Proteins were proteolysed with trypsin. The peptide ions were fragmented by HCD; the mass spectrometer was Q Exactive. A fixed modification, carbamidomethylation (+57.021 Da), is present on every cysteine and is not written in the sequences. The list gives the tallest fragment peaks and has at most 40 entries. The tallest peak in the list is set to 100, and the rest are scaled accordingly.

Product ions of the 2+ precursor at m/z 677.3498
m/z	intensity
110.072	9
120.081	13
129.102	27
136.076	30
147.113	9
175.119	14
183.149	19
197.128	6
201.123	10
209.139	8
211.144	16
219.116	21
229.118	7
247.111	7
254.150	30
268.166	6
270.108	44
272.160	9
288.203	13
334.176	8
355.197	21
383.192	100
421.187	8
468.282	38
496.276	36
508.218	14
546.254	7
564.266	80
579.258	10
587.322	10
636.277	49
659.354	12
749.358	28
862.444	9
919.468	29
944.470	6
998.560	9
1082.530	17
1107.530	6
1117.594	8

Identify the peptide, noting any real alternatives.
GTIYGLLGASGCGK - 90%

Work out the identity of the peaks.
  147.113 y1+
  421.187 y4+
  508.218 y5+
  579.258 y6+
  636.277 y7+
  749.358 y8+
  862.444 y9+
  919.468 y10+
  1082.530 y11+
  272.160 b3+
  129.102 y1-H2O+
  254.150 b3-H2O+
  587.322 b6-H2O+
  334.176 internal-IYG
  136.076 Y immonium

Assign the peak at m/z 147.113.
m/z 147.113 is identified as y1+, representing the last residue (K), charge 1+.

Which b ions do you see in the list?
b3.

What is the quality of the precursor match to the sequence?
Error in ppm: +6.8 (calculated m/z 677.3452).

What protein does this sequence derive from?
Uncharacterized protein (PSYICH_LOCUS2187, A0A9P0G875), residues 96 to 109 (other genes whose proteins hold it: 1).